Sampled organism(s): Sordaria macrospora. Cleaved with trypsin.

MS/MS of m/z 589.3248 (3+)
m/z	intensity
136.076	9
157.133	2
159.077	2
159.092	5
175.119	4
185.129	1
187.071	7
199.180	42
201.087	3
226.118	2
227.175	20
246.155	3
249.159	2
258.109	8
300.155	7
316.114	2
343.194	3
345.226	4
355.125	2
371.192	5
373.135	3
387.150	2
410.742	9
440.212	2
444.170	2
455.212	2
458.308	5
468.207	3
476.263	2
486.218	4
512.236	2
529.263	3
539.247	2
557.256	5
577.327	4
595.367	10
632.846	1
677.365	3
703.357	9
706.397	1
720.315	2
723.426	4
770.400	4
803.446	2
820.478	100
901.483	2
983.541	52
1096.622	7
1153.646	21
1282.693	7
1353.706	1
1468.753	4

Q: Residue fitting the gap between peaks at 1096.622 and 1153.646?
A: That is a gap of 57.024, so it matches glycine (G) (residue mass 57.021).

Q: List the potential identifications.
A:
  ILADAEGLYPQHLVAR 99%

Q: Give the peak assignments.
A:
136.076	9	immonium Y
157.133	2	internal LA-CO
159.077	2	internal AD-CO
159.092	5	?
175.119	4	y1+
185.129	1	internal LA
187.071	7	internal AD
199.180	42	a2+
201.087	3	internal AE
226.118	2	internal PQ
227.175	20	b2+
246.155	3	y2+
249.159	2	?
258.109	8	internal ADA
300.155	7	internal LAD
316.114	2	internal DAE
343.194	3	?
345.226	4	y3+
355.125	2	?
371.192	5	internal LADA
373.135	3	internal DAEG
387.150	2	internal ADAE
410.742	9	y7++
440.212	2	?
444.170	2	?
455.212	2	?
458.308	5	y4+
468.207	3	?
476.263	2	internal PQHL
486.218	4	?
512.236	2	?
529.263	3	?
539.247	2	?
557.256	5	?
577.327	4	y10++
595.367	10	y5+
632.846	1	y11-H2O++
677.365	3	y12++
703.357	9	?
706.397	1	y6-NH3+
720.315	2	?
723.426	4	y6+
770.400	4	y14++
803.446	2	y7-NH3+
820.478	100	y7+
901.483	2	?
983.541	52	y8+
1096.622	7	y9+
1153.646	21	y10+
1282.693	7	y11+
1353.706	1	?
1468.753	4	y13+

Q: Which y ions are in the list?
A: y1, y2, y3, y4, y5, y6, y7, y8, y9, y10, y11, y12, y13 and y14.